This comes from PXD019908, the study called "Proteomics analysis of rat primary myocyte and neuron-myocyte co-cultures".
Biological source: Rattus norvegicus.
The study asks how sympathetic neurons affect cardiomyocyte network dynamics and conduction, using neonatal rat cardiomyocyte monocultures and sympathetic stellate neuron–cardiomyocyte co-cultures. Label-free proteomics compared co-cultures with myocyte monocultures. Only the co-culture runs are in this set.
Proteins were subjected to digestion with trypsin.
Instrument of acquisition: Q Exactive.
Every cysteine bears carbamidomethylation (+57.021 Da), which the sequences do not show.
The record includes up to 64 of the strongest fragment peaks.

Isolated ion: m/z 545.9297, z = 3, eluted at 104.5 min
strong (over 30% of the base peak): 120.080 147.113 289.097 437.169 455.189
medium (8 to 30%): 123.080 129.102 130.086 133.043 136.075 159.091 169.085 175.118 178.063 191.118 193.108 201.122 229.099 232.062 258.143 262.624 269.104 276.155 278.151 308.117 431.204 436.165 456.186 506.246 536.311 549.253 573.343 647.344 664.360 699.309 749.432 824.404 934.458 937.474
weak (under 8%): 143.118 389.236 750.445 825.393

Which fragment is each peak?
- y1 +K, 147.113
- y2 +E, 276.155
- y3 +I, 389.236
- y4 +F, 536.311
- y5 +Q, 664.360
- y6 +C, 824.404
- y7 +I, 937.474
- b2 +HM, 269.104
- b3 +W, 455.189
- b5 +PF, 699.309
- y1-H2O, 129.102
- y1-NH3, 130.086
- y2-H2O, 258.143
- y5-NH3, 647.344
- b3-H2O, 437.169
- int(CQ), 289.097
- int(WPF), 431.204
- int(CQF), 436.165
- int(FICQ), 549.253
- immonium F, 120.080
- immonium C(cam), 133.043
- immonium W, 159.091

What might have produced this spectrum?
HMWPFICQFIEK
Chance of being right: 99%

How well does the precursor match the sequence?
The m/z calculates to 545.9319, so the error is -4.0 ppm.